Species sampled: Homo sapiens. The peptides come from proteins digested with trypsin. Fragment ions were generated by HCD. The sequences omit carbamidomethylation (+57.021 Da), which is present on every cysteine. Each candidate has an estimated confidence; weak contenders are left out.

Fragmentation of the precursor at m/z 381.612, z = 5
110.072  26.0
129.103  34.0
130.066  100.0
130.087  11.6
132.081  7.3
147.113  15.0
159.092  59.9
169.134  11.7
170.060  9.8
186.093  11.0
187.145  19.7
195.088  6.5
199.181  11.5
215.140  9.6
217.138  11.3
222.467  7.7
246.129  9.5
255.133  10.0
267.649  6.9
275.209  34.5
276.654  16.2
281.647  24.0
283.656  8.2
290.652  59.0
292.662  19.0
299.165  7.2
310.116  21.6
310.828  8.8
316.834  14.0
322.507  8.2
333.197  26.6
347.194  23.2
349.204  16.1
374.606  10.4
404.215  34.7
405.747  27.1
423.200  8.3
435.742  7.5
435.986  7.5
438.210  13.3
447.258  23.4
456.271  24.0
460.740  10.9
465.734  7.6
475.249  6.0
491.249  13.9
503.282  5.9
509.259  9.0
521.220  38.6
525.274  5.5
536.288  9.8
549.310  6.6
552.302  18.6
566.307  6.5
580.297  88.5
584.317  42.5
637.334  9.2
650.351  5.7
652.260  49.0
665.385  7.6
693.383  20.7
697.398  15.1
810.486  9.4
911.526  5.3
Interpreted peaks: 580.297 = b_6; 159.092 = immonium W; 290.652 = b_6^2; 584.317 = y_5; 404.215 = b_8^2; 275.209 = y_2; 129.103 = y_1-H2O; 405.747 = y_7^2; 110.072 = immonium H; 456.271 = y_8^2; 281.647 = b_6-H2O^2; 447.258 = y_4; 347.194 = b_7^2; 310.116 = HGD internal; 693.383 = b_7; 187.145 = TL-CO internal; 292.662 = y_5^2; 552.302 = a_6; 349.204 = y_6^2; 697.398 = y_6; 147.113 = y_1; 491.249 = b_5-H2O; 438.210 = HGDK internal; 130.087 = y_1-NH3; 255.133 = b_5^2; 215.140 = TL internal; 246.129 = b_5-H2O^2; 810.486 = y_7; 509.259 = b_5; 423.200 = IHGD internal; 283.656 = y_5-H2O^2; 665.385 = a_7; 549.310 = y_9^2; 566.307 = y_5-H2O; 195.088 = HG internal; 911.526 = y_8
Ranked matches:
#1 HRGASAINWTLIHGDKK [99%]
Formula: C84H134N28O23; Monoisotopic mass: 1903.0177 Da; Matched intensity: 64%; Protein match: Cytosolic 10-formyltetrahydrofolate dehydrogenase (ALDH1L1, O75891); Location: 113-129; Precursor neutral mass: 1903.024 Da